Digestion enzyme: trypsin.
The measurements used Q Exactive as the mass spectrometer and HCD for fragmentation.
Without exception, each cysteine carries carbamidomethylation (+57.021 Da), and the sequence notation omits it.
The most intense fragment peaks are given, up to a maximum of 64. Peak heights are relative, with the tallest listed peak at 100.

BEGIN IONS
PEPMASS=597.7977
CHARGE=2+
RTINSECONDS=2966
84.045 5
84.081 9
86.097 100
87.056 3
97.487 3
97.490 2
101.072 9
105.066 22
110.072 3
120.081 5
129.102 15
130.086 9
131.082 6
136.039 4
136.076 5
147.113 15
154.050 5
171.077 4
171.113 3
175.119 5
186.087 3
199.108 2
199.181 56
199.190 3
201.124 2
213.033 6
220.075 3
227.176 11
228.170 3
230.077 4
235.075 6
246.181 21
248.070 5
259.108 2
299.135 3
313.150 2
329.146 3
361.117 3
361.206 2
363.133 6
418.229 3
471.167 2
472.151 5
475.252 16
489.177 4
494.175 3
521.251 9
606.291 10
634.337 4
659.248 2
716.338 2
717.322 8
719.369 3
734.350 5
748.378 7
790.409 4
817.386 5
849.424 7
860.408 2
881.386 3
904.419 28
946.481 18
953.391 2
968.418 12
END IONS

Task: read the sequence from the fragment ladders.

Precursor m/z = 597.7977, charge = 2+, neutral mass = 1193.581 Da.

y series (read from the C-terminus; start 19.018, water plus a proton):
y1 147.113: +128.095 = K
y2 246.181: +99.068 = V
y3 361.206: +115.025 = D
y4 418.229: +57.023 = G
y5 475.252: +57.023 = G
y6 606.291: +131.039 = M
y7 734.350: +128.059 = Q
y8 881.386: +147.036 = M(+15.99)
y9 968.418: +87.032 = S
Beyond the last y ion, up to the whole peptide (MH+): 226.17 = tentatively L/I + L/I

Result: [226.17]SM[Oxidation]QMGGDVK, incomplete where a mass is shown.

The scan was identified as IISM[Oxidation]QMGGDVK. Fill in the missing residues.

226.17 = II (calculated 226.168)
Total: 1193.578 Da calculated, 1193.581 Da from the precursor.

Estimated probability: 99%
Fragment ions: imm. Q-NH3 84.05 | imm. K-NH3 84.08 | imm. L/I 86.10 | imm. Q 101.07 | y(1)-H2O 129.10 | y(1)-NH3 130.09 | y(1) 147.11 | a(2) 199.18 | int(IS) 201.12 | b(2) 227.18 | y(2)-H2O 228.17 | int(GGD) 230.08 | int(SM[Oxidation]) 235.08 | y(2) 246.18 | int(GGDV) 329.15 | int(MGGD) 361.12 | y(3) 361.21 | int(SM[Oxidation]Q) 363.13 | y(4) 418.23 | y(5) 475.25 | int(SM[Oxidation]QM) 494.18 | y(6) 606.29 | y(7)-H2O 716.34 | y(7)-NH3 717.32 | y(7) 734.35 | y(8)-CH4SO 817.39 | y(8) 881.39 | y(9)-CH4SO 904.42 | y(9) 968.42